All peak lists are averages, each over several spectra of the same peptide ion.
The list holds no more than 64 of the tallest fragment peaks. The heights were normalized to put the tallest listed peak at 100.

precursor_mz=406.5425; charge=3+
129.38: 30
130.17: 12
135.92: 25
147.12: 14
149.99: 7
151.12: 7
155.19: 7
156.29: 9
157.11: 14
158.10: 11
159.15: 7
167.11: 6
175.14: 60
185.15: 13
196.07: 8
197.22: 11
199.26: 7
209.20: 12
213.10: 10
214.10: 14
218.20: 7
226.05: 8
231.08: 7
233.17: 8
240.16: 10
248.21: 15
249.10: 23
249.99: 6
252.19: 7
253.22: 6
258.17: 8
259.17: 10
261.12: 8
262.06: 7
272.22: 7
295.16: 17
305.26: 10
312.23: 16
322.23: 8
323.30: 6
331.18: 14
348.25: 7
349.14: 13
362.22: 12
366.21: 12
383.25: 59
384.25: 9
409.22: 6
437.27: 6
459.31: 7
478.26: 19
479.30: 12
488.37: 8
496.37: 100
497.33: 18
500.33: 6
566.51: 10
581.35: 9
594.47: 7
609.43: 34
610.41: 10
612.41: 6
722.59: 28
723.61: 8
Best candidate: SC[Carbamidomethyl]TM[Oxidation]LIIAHR
Confidence: very strong, 99%
Could also be: none
Modified residues: carbamidomethylation on C2 and oxidation on M4
Intensity explained: 48%
Backbone bonds with an ion: 8 of 9
Fragment matches:
129.38: 30 [?]
130.17: 12 [?]
135.92: 25 [?]
147.12: 14 [?]
149.99: 7 [?]
151.12: 7 [?]
155.19: 7 [?]
156.29: 9 [?]
157.11: 14 [?]
158.10: 11 [?]
159.15: 7 [?]
167.11: 6 [?]
175.14: 60 [y_1]
185.15: 13 [?]
196.07: 8 [?]
197.22: 11 [?]
199.26: 7 [?]
209.20: 12 [?]
213.10: 10 [?]
214.10: 14 [?]
218.20: 7 [?]
226.05: 8 [?]
231.08: 7 [?]
233.17: 8 [?]
240.16: 10 [?]
248.21: 15 [b_2]
249.10: 23 [?]
249.99: 6 [?]
252.19: 7 [?]
253.22: 6 [?]
258.17: 8 [?]
259.17: 10 [?]
261.12: 8 [?]
262.06: 7 [?]
272.22: 7 [?]
295.16: 17 [?]
305.26: 10 [y_5²⁺ or b_5²⁺]
312.23: 16 [y_2]
322.23: 8 [?]
323.30: 6 [?]
331.18: 14 [b_3-H2O]
348.25: 7 [?]
349.14: 13 [b_3]
362.22: 12 [?]
366.21: 12 [y_3-NH3]
383.25: 59 [y_3]
384.25: 9 [y_3 13C]
409.22: 6 [b_7-H2O²⁺]
437.27: 6 [?]
459.31: 7 [?]
478.26: 19 [b_4-H2O or y_4-H2O]
479.30: 12 [?]
488.37: 8 [?]
496.37: 100 [y_4]
497.33: 18 [y_4 13C]
500.33: 6 [?]
566.51: 10 [?]
581.35: 9 [?]
594.47: 7 [?]
609.43: 34 [y_5]
610.41: 10 [y_5 13C]
612.41: 6 [?]
722.59: 28 [y_6]
723.61: 8 [y_6 13C]

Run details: organism=Zea mays. Fragmentation: HCD. MS2 resolution: low (0.5 m/z tolerance).